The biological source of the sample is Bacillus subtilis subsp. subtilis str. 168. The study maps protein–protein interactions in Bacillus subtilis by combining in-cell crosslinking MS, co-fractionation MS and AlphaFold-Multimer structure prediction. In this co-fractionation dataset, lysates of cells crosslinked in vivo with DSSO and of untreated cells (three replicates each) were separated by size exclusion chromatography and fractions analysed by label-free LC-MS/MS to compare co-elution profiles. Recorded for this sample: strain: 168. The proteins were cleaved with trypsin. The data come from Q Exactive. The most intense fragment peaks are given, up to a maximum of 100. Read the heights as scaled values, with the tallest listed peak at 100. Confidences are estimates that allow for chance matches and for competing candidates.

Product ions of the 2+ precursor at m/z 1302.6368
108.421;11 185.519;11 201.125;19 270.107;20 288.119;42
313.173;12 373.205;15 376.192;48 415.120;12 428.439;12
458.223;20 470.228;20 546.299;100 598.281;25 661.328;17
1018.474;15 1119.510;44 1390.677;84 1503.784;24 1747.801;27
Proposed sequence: ATDLQSIQDEISALTDEIDGISNR
Estimated probability: 0.90
Calculated mass: 2603.2562 Da; Precursor mass error: +1.1 ppm; Backbone bonds with an ion: 9 of 23; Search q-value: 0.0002; Protein: Flagellin (hag, P02968); Precursor neutral mass: 2603.259 Da; Order taken from the database: A1-D3, L4-Q8, D9-E10, S12-L14, D16-I18, G20-I21, S22-R24
Peak labels: SI internal at 201.125, b3-H2O at 270.107, b3 at 288.119, SALT internal at 373.205, y3 at 376.192, TDLQ internal at 458.223, y5 at 546.299, b6-H2O at 598.281, y6 at 661.328, y9 at 1018.474, y10 at 1119.510, y13 at 1390.677, y14 at 1503.784, y16 at 1747.801